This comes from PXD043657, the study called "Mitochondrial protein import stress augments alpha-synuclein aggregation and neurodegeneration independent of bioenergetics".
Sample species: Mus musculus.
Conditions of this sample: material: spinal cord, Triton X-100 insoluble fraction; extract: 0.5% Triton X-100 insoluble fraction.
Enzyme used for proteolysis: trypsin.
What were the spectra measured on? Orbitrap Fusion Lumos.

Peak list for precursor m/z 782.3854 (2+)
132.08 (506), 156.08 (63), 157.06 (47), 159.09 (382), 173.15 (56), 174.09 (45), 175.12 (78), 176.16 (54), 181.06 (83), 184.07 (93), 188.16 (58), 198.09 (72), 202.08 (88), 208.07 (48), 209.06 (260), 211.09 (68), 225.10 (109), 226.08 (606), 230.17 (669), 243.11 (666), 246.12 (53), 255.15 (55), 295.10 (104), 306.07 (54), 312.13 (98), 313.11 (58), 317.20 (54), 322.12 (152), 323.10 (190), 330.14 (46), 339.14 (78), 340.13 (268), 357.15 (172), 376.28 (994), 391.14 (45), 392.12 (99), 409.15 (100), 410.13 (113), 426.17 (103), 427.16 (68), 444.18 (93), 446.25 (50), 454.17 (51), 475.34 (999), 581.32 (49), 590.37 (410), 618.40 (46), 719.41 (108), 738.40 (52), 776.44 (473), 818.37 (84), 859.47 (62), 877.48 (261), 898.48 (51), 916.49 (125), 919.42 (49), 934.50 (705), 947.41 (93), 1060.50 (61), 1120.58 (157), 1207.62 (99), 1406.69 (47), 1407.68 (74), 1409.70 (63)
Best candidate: NQNSWGTGEDVK[TMT6plex]
Est. probability: 99%
Other contenders: nothing close
Modifications: a TMT 6/10/11-plex tag on K12
Precursor neutral mass: 1562.756 Da
Fragment assignments:
mz,ion
159.09,imm. W
174.09,internal NS-CO
184.07,internal NS-H2O
202.08,internal NS
225.10,b2-H2O
226.08,b2-NH3
230.17,cleaved tag
243.11,b2
312.13,internal QNS-H2O
330.14,internal QNS
339.14,b3-H2O
340.13,b3-NH3
357.15,b3
376.28,y1
426.17,b4-H2O
427.16,b4-NH3
444.18,b4
475.34,y2
590.37,y3
719.41,y4
776.44,y5
859.47,y6-H2O
877.48,y6
916.49,y7-H2O
934.50,y7
1120.58,y8
1207.62,y9